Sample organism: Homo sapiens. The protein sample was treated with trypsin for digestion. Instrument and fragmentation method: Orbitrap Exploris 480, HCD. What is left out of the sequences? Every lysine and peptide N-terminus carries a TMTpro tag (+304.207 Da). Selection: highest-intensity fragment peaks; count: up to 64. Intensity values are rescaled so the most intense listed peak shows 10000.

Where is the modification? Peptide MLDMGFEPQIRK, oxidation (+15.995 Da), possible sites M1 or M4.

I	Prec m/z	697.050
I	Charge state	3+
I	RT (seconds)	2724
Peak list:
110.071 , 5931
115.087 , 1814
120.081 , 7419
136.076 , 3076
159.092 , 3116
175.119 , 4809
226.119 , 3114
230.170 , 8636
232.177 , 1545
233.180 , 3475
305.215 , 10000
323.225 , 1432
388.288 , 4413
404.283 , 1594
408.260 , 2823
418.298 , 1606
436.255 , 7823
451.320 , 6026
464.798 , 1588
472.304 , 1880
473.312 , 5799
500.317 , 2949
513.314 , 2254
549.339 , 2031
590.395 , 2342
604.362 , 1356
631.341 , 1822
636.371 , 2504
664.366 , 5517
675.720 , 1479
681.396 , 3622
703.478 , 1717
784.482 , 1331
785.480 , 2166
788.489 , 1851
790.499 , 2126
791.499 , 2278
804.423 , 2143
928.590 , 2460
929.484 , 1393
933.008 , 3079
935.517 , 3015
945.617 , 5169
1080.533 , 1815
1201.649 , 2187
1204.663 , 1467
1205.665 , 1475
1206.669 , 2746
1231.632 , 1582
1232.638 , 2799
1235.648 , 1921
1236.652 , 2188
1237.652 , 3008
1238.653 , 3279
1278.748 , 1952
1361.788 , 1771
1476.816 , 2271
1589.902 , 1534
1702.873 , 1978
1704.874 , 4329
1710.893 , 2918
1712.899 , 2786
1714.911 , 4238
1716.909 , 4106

The site turns out to be M4: MLDM[Oxidation]GFEPQIRK. Putting the modification on M4 matches b1 at 436.255, b2 at 549.339 and b3 at 664.366; putting it on M1 does not.

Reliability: secure
Peak labels:
120.081 imm F
305.215 tag ion
408.260 a1
436.255 b1
451.320 y1
464.798 y5-NH3²⁺
473.312 y5²⁺
549.339 b2
590.395 y2-NH3
636.371 a3
664.366 b3
675.720 p-CH4SO³⁺
703.478 y3-NH3
804.423 b5-CH4SO
928.590 y5-NH3
945.617 y5
1080.533 b7-CH4SO
1278.748 y8
1361.788 y9-CH4SO
1476.816 y10-CH4SO
1589.902 y11-CH4SO